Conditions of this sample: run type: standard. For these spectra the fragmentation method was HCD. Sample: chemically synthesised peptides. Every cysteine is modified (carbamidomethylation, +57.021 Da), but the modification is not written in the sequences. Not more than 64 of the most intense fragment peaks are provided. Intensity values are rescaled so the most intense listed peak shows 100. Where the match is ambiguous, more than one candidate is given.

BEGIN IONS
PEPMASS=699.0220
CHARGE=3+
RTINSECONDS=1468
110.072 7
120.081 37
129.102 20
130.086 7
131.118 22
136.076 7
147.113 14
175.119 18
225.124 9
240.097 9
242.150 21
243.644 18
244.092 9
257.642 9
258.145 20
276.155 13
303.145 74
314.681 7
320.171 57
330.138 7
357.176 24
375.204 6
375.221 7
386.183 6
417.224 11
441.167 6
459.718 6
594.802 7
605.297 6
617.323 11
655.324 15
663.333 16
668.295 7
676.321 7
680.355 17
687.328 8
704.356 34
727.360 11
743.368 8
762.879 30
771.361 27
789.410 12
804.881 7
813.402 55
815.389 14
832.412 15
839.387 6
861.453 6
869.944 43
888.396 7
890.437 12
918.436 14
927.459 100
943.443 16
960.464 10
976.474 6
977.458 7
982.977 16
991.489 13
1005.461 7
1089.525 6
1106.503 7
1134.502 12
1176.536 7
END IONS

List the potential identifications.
{"LQDLTAQHQRDLATEAER": "firm, 99%"}

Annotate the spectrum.
927.459 y16++, 303.145 y5++, 813.402 y14++, 869.944 y15++, 762.879 y13++, 357.176 b3, 242.150 b2, 175.119 y1, 663.333 y11++, 982.977 y17-NH3++, 991.489 y17++, 890.437 b8-NH3, 789.410 y7, 727.360 y12++, 225.124 b2-NH3, 244.092 internal QD, 594.802 y10++, 110.072 Imm-H, 676.321 y6

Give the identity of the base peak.
m/z 927.459 is labelled y16++, which refers to the last 16 residues (DLTAQHQRDLATEAER), charge 2+.

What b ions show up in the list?
b2 and b3.

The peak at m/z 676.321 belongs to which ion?
That's y6 at m/z 676.321, in other words the last 6 residues (ATEAER), charge 1+.